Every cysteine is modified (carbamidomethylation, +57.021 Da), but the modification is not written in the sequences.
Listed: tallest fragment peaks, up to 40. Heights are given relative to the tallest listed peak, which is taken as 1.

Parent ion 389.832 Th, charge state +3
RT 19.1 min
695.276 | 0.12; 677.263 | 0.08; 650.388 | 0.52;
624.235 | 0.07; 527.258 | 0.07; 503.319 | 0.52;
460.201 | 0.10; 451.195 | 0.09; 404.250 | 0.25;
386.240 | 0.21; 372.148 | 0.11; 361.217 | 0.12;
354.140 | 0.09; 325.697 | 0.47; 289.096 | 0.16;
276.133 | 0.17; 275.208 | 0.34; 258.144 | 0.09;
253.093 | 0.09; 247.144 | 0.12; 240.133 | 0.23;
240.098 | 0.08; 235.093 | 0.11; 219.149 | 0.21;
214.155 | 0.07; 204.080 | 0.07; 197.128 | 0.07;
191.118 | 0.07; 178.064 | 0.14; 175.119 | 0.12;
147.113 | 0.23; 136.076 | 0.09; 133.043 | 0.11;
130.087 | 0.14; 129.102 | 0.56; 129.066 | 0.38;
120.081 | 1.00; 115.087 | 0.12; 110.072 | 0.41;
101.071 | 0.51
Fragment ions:
| m/z | ion |
|---|---|
| 235.093 | y2+ |
| 372.148 | y3+ |
| 624.235 | y5+ |
| 695.276 | y6+ |
| 354.140 | y3-H2O+ |
| 677.263 | y6-H2O+ |
| 460.201 | y8-NH3++ |
| 204.080 | a2+ |
| 101.071 | imm Q |
| 110.072 | imm H |
| 133.043 | imm C(cam) |
First choice: ACQIAHDHTD
Assignment confidence: 65%

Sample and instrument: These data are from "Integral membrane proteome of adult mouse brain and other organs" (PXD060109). The sample originates from Mus musculus. Experimental condition: genotype: wild type; material: kidney; extract: integral membrane fraction (carbonate-extracted); time: adult. Digestion protease: trypsin.